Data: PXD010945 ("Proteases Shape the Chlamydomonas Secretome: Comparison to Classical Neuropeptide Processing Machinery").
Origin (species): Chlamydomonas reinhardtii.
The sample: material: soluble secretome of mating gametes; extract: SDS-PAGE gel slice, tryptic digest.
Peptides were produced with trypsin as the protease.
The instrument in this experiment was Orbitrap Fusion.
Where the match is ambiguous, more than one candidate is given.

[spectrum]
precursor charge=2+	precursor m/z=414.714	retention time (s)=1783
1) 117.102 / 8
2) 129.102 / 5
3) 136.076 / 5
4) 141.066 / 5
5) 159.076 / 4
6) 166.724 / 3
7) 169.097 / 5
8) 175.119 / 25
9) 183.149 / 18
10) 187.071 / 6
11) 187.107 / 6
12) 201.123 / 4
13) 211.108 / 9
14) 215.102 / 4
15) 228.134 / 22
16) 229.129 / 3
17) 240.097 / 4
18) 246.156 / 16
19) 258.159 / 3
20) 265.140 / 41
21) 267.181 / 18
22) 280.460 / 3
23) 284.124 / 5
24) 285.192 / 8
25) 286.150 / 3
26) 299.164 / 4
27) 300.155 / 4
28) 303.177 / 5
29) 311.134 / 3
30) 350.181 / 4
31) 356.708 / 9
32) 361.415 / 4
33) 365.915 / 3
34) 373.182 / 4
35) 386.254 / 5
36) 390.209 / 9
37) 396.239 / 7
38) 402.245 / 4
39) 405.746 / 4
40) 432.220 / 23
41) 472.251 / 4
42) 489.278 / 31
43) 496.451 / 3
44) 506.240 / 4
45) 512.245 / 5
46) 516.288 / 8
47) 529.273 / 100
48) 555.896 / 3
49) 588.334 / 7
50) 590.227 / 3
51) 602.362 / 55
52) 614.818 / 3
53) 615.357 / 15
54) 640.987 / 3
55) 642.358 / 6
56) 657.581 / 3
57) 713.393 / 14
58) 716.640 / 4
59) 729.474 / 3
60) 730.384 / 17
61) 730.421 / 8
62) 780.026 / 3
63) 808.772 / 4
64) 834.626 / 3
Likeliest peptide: ADLPGEAR
Match confidence: secure
Mods: none | Chemical formula: C34H57N11O13 | Share of listed intensity explained: 37% | Cleavages seen: 5 of 7 | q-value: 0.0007 | Organism: Chlamydomonas reinhardtii | Precursor neutral mass: 827.413 Da
What each peak is:
| m/z | ion |
|---|---|
| 529.27 | y5 |
| 265.14 | y5^2+ |
| 175.12 | y1 |
| 432.22 | y4 |
| 246.16 | y2 |
| 187.07 | b2 |
| 642.36 | y6 |
| 284.12 | internal PGE |
| 512.25 | y5-NH3 |
| 159.08 | a2 |
| 300.16 | b3 |
| 229.13 | y2-NH3 |